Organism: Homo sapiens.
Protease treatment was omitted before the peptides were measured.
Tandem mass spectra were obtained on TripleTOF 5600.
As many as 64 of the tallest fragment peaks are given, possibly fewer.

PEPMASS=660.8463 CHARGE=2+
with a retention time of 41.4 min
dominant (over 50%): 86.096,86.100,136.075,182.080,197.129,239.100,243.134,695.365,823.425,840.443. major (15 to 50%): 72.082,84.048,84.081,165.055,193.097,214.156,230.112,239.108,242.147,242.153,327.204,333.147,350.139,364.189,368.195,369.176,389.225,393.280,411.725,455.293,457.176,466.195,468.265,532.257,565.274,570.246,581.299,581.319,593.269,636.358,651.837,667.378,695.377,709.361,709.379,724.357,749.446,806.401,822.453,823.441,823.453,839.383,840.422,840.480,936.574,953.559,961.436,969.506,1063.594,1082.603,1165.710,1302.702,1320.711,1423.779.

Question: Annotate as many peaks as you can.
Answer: imm. V (72.08) | imm. K-NH3 (84.08) | imm. L/I (86.10) | imm. Y (136.08) | y(1) (182.08) | a(2) (230.11) | y(2) (239.10) | internal NVI (327.20) | y(3)-H2O (350.14) | b(3)-H2O (368.20) | b(3)-NH3 (369.18) | b(7)-H2O(2+) (411.73) | b(8)-H2O(2+) (468.27) | b(5)-H2O (581.30) | prec-H2O(2+) (651.84) | b(6)-NH3 (695.38) | b(7)-H2O (822.45) | b(7)-NH3 (823.43) | b(7) (840.44) | b(8) (953.56) | y(9) (1063.59) | b(9) (1082.60)

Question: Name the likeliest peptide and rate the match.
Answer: QEKNVIQIEGY, 99%

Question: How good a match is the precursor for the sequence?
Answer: A theoretical m/z of 660.8433 puts the error at +4.5 ppm.

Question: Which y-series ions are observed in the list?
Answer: y1, y2 and y9.

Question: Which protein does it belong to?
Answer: Zinc finger protein 217 (ZNF217, O75362), residues 52 to 62.